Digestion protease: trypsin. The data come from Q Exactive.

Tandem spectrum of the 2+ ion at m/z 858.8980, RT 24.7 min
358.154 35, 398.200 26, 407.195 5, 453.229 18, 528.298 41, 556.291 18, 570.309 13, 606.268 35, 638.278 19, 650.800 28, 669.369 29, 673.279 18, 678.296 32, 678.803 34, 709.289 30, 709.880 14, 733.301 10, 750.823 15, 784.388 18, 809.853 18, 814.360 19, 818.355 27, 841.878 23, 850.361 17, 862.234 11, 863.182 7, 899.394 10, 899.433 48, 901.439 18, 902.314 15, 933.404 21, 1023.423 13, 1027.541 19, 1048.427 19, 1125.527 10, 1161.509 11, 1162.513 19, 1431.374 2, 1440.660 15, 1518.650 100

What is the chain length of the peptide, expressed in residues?
15 amino acid residues.

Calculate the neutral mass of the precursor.
1715.781 Da, which is the difference m/z − 1.00728 multiplied by 2.

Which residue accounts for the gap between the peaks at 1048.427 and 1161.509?
The separation is 113.082, consistent with leucine or isoleucine (L/I) at residue mass 113.084.

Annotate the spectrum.
407.195,y3
556.291,b5
669.369,b6
678.296,y12^2+
678.803,y12^2+ 13C
750.823,y13-H2O^2+
784.388,b7
818.355,y7
899.433,b8
933.404,y8
1048.427,y9
1125.527,b10
1161.509,y10
1518.650,y13

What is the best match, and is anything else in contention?
VVYGHLDDPENAEMK [0.99]

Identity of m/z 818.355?
Peak m/z 818.355 -> y7: the last 7 residues (PENAEMK), charge 1+.

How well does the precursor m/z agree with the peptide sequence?
Theoretical m/z 858.8985; mass error -0.6 ppm.

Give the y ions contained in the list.
y3, y7, y8, y9, y10, y12 and y13.

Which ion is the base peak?
The peak at m/z 1518.650 is y13: the last 13 residues (YGHLDDPENAEMK), charge 1+.